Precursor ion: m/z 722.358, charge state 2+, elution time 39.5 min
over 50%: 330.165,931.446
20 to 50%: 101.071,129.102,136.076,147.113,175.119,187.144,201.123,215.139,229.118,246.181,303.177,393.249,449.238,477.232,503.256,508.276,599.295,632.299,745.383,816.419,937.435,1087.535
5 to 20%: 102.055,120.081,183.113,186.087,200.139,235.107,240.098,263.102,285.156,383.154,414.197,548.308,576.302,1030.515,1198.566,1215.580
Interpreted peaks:
mz,ion
931.446,y8
1087.535,y10
816.419,y7
101.071,Q immonium
632.299,y5
201.123,a2
503.256,y4
175.119,y1
745.383,y6
229.118,b2
303.177,y2
599.295,y11-H2O 2+
186.087,QG internal
1198.566,y11-NH3
1030.515,y9
102.055,E immonium
414.197,b4
285.156,QGV internal
Best candidate: VEQGVDALEAEQR - firm, 99%
Matched intensity: 46%; Cleavages seen: 10 of 12; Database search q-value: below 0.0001; Source protein: Intermembrane lipid transfer protein Vps13 (Vps13, A1Z713); Organism: Drosophila melanogaster; Observed mass: 1442.701 Da

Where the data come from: The biological source of the sample is Drosophila melanogaster. Digestion protease: trypsin. Data were collected with HCD fragmentation on Q Exactive.